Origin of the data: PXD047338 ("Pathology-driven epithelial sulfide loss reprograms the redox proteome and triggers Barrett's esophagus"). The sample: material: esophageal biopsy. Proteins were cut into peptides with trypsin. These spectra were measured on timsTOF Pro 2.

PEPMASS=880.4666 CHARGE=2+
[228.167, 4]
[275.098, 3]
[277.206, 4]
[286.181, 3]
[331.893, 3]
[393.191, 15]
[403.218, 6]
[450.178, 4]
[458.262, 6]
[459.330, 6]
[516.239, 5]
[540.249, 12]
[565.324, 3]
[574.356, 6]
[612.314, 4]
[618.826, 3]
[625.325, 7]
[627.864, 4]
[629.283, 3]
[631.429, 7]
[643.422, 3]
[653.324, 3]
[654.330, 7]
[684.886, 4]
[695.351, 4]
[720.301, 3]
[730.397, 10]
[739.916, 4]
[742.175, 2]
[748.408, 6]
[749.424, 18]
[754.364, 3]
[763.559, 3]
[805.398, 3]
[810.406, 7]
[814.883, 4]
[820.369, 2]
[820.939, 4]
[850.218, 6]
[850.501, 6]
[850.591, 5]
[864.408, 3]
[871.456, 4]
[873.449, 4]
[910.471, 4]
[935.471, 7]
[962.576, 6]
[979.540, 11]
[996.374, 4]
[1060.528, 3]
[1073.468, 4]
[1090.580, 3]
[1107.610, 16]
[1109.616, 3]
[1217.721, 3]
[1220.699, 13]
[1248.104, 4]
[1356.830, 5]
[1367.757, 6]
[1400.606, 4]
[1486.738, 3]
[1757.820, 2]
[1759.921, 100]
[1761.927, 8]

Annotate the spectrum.
- y4, 459.330
- y5 +D, 574.356
- y7 +YL, 850.501
- y8 +E, 979.540
- y9 +Q, 1107.610
- y10 +L, 1220.699
- y11 +F, 1367.757
- y12++ +Q, 748.408
- b4, 540.249
- b5 +L, 653.324
- y9-NH3, 1090.580
- y13-H2O++, 820.939
- parent-H2O++, 871.456
- parent, 1759.921

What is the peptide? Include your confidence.
TYQFLQEYLDAIKK 0.99

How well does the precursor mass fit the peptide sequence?
Since the calculated m/z is 880.4669, the error works out to -0.3 ppm.

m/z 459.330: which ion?
m/z 459.330 is labelled y4, which refers to the last 4 residues (AIKK), charge 1+.